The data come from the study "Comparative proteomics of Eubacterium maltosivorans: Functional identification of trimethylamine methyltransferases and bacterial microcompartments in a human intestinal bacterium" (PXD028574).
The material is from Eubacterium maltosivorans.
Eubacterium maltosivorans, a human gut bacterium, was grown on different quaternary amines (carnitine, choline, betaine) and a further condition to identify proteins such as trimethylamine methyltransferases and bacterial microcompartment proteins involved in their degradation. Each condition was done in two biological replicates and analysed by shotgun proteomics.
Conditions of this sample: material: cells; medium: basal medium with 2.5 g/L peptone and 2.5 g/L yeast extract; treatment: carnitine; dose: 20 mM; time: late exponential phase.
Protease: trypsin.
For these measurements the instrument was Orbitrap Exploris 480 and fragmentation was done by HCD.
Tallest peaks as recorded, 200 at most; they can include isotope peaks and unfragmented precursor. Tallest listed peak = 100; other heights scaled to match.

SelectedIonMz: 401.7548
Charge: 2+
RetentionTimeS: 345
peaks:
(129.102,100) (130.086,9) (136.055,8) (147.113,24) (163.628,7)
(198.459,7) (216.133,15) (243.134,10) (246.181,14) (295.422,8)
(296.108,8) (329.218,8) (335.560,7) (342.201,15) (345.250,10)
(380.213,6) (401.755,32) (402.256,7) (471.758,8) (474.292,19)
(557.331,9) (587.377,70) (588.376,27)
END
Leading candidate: SKIEVVK (confidence 99%)
Theoretical neutral mass: 801.4960 Da
Bond coverage: 5 of 6
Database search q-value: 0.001
Protein match: Phosphocarrier protein HPr (CPZ25_016910, A0A4P9CBM9)
Location: 31-37
Organism: Eubacterium maltosivorans
Residues whose order the peaks leave open: S1-K2
Peaks accounted for: 129.102: y1-18, 130.086: y1-17, 147.113: y1, 216.133: b2, 243.134: internal IE, 246.181: y2, 329.218: b3, 342.201: internal IEV, 345.250: y3, 401.755: parent^2+, 402.256: parent^2+ iso1, 474.292: y4, 557.331: b5, 587.377: y5, 588.376: y5 iso1